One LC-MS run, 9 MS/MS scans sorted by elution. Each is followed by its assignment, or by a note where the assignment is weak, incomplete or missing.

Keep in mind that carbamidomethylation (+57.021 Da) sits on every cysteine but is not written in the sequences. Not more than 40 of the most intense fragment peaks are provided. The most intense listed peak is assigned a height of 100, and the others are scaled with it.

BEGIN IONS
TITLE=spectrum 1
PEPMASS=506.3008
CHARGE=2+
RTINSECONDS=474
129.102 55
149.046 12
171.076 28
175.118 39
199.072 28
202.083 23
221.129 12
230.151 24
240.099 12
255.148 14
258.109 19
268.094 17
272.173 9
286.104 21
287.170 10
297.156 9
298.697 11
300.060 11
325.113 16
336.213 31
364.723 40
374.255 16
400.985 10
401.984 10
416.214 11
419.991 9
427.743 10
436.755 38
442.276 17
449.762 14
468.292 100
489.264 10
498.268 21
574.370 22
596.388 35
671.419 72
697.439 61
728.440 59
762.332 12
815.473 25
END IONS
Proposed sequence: KTGEPVPKR [40%]
Observed mass: 1010.587 Da
Ions assigned: 175.118 (y1) | 596.388 (y5) | 230.151 (b2) | 416.214 (b4) | 298.697 (y5++) | 287.170 (b3)

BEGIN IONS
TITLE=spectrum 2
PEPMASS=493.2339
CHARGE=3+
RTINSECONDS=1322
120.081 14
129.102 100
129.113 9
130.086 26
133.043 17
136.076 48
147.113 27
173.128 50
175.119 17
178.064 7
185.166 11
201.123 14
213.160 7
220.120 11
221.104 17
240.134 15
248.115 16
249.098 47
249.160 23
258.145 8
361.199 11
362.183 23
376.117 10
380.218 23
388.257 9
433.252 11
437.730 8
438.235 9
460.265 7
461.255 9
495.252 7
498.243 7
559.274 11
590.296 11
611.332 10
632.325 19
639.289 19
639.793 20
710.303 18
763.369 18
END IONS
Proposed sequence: SLCQDDTPMVRR [95%]
Formula: C58H100N20O21S2
Theoretical neutral mass: 1476.6813 Da
Explained intensity: 26%
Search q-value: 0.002
Observed mass: 1476.680 Da
Ions assigned: 173.128 (a2) | 380.218 (y6++) | 639.793 (y10++ M+1) | 639.289 (y10++) | 133.043 (Imm-C(cam)) | 175.119 (y1) | 201.123 (b2) | 559.274 (y9++) | 129.113 (Imm-R) | 438.235 (y7++ M+1) | 437.730 (y7++)

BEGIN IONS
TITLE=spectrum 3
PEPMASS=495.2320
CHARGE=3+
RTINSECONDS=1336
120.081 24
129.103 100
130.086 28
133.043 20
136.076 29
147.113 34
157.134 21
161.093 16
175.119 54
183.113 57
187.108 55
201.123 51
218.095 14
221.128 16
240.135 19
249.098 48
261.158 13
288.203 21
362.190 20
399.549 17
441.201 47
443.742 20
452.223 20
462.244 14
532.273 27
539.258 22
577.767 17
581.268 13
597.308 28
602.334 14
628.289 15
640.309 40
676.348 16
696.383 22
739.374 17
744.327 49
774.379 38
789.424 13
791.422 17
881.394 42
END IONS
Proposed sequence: EVTSSVHYENYR [99%]
Formula: C64H94N18O23
Theoretical neutral mass: 1482.6739 Da
Explained intensity: 29%
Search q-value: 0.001
Observed mass: 1482.674 Da
Ions assigned: 175.119 (y1) | 201.123 (a2) | 744.327 (y5) | 441.201 (y6++) | 881.394 (y6) | 136.076 (Imm-Y) | 452.223 (y3) | 577.767 (y9++) | 628.289 (y10++) | 581.268 (y4)

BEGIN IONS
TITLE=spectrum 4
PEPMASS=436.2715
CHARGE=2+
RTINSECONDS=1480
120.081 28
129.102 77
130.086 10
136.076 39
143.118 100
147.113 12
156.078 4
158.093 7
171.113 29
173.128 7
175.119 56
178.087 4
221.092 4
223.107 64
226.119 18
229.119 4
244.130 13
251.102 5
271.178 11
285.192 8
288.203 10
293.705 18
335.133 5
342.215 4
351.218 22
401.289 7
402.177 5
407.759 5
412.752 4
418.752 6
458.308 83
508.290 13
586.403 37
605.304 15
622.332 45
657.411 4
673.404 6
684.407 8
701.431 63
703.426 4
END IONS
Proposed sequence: GLDKGLLR [99%]
Formula: C38H70N12O11
Theoretical neutral mass: 870.5287 Da
Explained intensity: 56%
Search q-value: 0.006
Observed mass: 870.528 Da
Ions assigned: 143.118 (a2) | 458.308 (y4) | 701.431 (y6) | 175.119 (y1) | 586.403 (y5) | 171.113 (b2) | 351.218 (y6++) | 293.705 (y5++) | 244.130 (int DK) | 271.178 (y2-NH3) | 288.203 (y2) | 684.407 (y6-NH3) | 285.192 (y5-NH3++) | 158.093 (y1-NH3) | 401.289 (y3) | 407.759 (y7++) | 342.215 (y6-H2O++) | 229.119 (int LD)

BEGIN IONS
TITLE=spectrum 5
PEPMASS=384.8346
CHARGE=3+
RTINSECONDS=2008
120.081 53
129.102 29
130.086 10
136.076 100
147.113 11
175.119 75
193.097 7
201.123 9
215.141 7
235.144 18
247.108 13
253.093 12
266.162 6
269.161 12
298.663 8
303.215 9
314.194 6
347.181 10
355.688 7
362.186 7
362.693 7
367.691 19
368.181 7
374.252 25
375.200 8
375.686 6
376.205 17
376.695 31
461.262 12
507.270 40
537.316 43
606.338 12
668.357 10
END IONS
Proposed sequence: no confident match
Observed mass: 1151.482 Da

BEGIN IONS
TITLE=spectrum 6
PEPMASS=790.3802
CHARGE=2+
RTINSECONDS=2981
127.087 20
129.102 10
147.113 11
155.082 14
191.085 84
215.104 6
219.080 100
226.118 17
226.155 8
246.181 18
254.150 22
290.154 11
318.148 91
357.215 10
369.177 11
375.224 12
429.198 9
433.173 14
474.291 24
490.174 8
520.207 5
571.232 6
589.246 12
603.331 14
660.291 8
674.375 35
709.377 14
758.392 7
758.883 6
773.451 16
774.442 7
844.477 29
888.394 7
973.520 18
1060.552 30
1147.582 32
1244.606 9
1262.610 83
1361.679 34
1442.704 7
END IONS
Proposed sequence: unassigned
Observed mass: 1578.746 Da

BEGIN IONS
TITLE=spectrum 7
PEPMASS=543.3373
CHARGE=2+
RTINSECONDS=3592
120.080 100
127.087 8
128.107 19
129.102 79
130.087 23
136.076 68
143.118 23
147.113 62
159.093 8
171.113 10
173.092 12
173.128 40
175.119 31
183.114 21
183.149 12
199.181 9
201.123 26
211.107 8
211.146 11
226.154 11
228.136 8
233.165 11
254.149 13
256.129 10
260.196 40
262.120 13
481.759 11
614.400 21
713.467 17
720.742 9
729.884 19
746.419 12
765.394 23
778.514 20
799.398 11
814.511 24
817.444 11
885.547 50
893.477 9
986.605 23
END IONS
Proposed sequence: VTATVNLLVR [98%]
Formula: C48H88N14O14
Theoretical neutral mass: 1084.6604 Da
Explained intensity: 28%
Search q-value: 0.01
Observed mass: 1084.660 Da
Ions assigned: 885.547 (y8) | 173.128 (a2) | 175.119 (y1) | 201.123 (b2) | 814.511 (y7) | 986.605 (y9) | 183.114 (b2-H2O) | 614.400 (y5) | 713.467 (y6) | 254.149 (b3-H2O)

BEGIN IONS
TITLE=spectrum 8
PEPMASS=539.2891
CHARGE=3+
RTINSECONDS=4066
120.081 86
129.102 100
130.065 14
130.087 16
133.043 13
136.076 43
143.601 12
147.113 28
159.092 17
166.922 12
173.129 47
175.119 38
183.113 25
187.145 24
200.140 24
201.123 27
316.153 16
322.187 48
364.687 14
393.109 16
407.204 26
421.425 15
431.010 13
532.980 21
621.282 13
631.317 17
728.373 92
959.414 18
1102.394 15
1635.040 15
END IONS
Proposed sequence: VTTVDMLKPPPDFR [90%]
Formula: C73H118N18O21S
Theoretical neutral mass: 1614.8440 Da
Explained intensity: 46%
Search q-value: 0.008
Observed mass: 1614.845 Da
Ions assigned: 728.373 (y6) | 120.081 (Imm-F) | 322.187 (y2) | 173.129 (a2) | 175.119 (y1) | 201.123 (b2) | 183.113 (b2-H2O) | 631.317 (y5) | 364.687 (y6++)

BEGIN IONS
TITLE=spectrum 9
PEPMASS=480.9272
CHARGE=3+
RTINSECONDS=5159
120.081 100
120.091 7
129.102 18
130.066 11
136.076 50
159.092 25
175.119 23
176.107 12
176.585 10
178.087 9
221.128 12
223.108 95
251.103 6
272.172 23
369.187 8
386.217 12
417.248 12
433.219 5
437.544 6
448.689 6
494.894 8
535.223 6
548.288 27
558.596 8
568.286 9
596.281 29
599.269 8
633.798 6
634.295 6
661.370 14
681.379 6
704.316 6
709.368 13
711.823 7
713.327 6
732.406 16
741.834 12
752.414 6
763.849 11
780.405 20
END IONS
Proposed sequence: REFYIAIMLER [99%]
Formula: C66H105N17O17S
Theoretical neutral mass: 1439.7595 Da
Explained intensity: 48%
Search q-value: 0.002
Observed mass: 1439.760 Da
Ions assigned: 120.081 (Imm-F) | 136.076 (Imm-Y) | 596.281 (b4) | 548.288 (y4) | 175.119 (y1) | 780.405 (b6) | 732.406 (y6) | 661.370 (y5) | 709.368 (b5) | 417.248 (y3) | 568.286 (a4) | 752.414 (a6) | 433.219 (b3)

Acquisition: Proteolysis was carried out with trypsin. Instrument of acquisition: Q Exactive HF.